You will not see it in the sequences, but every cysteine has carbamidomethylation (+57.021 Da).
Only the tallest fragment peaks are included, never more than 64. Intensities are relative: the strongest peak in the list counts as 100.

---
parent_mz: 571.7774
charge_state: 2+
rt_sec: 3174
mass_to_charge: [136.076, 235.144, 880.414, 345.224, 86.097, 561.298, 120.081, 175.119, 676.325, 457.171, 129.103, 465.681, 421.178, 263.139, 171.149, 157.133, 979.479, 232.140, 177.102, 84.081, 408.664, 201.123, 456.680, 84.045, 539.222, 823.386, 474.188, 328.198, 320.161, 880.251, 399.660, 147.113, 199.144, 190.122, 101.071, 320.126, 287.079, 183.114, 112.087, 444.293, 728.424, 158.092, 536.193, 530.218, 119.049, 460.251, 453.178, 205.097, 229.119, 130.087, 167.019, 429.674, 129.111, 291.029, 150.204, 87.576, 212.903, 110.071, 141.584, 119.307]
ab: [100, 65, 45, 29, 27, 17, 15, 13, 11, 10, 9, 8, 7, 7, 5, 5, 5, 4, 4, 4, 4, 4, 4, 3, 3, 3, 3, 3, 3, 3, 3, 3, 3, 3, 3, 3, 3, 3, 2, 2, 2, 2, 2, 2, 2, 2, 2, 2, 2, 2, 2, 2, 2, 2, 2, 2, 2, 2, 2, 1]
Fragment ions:
y1 +R: 175.12
y2 +G: 232.14
y3 +I: 345.22
y4 +D: 460.25
y5 +T: 561.30
y6 +D: 676.33
y7 +F: 823.39
y8 +G: 880.41
y9 +V: 979.48
b2 +YV: 263.14
b3 +G: 320.16
y1-NH3: 158.09
y3-NH3: 328.20
a2: 235.14
int GF-CO: 177.10
int DI-CO: 201.12
int GF: 205.10
int DI: 229.12
int GFD: 320.13
imm(L/I): 86.10
imm(R-NH3): 112.09
imm(F): 120.08
imm(Y): 136.08
Leading candidate: YVGFDTDIGR
Estimated probability: 0.99
Chemical formula: C51H75N13O17
Calculated monoisotopic mass: 1141.5404 Da
Precursor mass error: -0.1 ppm
Matched intensity: 75%
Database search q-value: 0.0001
Residues the ladder does not order: none

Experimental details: enzyme=trypsin. MS2 spectra: HCD, acquired on Q Exactive.